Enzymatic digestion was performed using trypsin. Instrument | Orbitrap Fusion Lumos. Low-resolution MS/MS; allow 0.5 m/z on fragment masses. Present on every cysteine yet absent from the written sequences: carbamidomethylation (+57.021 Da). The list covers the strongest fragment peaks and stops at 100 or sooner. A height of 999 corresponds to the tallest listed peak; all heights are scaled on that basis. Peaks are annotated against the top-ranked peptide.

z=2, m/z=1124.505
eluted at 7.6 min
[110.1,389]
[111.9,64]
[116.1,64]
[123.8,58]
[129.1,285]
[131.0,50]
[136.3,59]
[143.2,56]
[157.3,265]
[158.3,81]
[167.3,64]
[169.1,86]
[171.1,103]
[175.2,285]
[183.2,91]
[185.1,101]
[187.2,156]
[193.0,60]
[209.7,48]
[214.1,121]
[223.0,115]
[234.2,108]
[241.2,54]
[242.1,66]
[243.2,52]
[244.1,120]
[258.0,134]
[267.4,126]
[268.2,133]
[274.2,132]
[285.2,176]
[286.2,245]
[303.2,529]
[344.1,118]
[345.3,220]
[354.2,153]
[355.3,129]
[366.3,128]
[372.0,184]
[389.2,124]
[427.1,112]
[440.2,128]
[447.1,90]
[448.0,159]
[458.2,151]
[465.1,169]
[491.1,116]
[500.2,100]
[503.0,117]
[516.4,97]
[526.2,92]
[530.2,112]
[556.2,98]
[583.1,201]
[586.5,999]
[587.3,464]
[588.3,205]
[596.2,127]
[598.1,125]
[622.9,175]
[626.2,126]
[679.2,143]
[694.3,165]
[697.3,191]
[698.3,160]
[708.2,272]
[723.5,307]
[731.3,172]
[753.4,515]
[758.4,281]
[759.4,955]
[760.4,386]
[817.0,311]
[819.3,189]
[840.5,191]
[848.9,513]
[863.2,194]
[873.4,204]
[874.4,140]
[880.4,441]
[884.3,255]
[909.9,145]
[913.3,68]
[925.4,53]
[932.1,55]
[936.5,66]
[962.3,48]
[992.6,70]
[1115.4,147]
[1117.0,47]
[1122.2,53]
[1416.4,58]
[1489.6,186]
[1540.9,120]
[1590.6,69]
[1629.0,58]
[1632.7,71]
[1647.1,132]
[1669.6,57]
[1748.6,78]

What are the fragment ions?
110.1 = immonium H; 136.3 = immonium Y; 169.1 = b2-H2O; 175.2 = y1; 187.2 = b2; 274.2 = b3; 285.2 = y2-H2O; 286.2 = y2-NH3; 303.2 = y2; 708.2 = b6; 753.4 = y6; 817.0 = b14²⁺; 848.9 = y14²⁺; 873.4 = b15²⁺; 880.4 = b8; 1115.4 = parent-H2O²⁺; 1632.7 = b14

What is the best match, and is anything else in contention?
ADSYDRGDLENQMHIAEQR
Confidence: secure, 99%
Other candidates: -

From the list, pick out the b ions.
b2, b3, b6, b8, b14 and b15.

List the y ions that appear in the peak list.
y1, y2, y6 and y14.

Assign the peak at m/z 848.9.
m/z 848.9: y14²⁺, the last 14 residues (RGDLENQMHIAEQR), charge 2+.

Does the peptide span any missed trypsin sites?
The enzyme failed to cut after R6, giving a count of 1.